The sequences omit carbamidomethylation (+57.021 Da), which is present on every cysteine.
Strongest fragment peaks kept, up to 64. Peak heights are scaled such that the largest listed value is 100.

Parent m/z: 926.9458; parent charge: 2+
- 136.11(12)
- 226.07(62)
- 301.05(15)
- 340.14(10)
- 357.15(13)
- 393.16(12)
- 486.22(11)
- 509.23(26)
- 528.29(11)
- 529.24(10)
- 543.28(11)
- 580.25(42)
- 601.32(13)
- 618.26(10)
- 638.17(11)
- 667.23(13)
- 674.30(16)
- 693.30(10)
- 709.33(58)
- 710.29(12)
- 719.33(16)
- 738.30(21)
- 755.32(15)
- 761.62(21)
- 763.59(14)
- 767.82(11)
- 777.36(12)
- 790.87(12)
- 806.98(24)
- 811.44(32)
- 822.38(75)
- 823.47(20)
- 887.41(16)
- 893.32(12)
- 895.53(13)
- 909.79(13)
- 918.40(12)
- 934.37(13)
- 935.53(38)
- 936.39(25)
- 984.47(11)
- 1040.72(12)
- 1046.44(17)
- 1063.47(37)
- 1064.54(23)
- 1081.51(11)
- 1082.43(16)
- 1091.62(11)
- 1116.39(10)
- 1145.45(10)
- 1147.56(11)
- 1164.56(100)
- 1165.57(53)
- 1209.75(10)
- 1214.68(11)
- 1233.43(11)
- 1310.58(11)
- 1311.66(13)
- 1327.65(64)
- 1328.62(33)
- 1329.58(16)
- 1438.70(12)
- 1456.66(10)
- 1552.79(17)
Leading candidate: GENPQYTQLIENYQR
Confidence: very high
Mods: none
Formula: C80H121N23O28
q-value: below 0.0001
From protein: Uncharacterized protein (Tery_2807, Q110U1)
Protein positions: 136-150
Species: Trichodesmium erythraeum
Interpreted peaks: 136.11 Imm-Y, 301.05 b3, 509.23 b5-NH3, 580.25 y4, 709.33 y5, 710.29 y5 iso1, 777.36 y12²⁺, 822.38 y6, 823.47 y6 iso1, 935.53 y7, 936.39 y7 iso1, 1063.47 y8, 1064.54 y8 iso1, 1147.56 y9-NH3, 1164.56 y9, 1165.57 y9 iso1, 1310.58 y10-NH3, 1327.65 y10, 1328.62 y10 iso1, 1438.70 y11-NH3, 1552.79 y12

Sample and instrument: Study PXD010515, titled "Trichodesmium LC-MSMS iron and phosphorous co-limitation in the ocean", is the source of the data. The sample is from Trichodesmium erythraeum IMS101. Proteolysis: trypsin. Instrument for these spectra: Orbitrap Fusion. Expect fragment mass errors of up to 0.5 m/z.